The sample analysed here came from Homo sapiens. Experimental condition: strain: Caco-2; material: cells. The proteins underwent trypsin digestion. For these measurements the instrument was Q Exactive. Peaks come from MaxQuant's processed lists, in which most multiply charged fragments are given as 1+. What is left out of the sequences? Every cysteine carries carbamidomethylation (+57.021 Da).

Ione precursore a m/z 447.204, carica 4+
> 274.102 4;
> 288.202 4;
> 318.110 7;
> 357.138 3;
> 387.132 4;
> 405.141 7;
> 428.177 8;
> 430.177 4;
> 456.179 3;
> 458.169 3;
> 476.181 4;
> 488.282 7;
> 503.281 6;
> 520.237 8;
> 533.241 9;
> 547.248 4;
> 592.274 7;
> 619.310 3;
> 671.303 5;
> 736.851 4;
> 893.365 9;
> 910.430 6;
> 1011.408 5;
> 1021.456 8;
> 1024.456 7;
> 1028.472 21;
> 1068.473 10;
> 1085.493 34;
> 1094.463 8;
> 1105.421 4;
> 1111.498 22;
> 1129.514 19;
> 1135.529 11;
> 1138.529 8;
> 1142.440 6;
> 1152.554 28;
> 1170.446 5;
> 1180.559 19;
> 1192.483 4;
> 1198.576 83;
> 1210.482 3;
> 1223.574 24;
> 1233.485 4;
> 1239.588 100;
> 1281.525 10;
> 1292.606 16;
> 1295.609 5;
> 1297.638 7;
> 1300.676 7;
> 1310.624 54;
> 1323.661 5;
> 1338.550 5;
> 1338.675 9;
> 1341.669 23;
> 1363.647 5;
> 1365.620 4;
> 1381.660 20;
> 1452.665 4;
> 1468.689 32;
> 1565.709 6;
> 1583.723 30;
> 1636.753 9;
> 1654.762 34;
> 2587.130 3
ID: unassigned
Observed mass: 1784.787 Da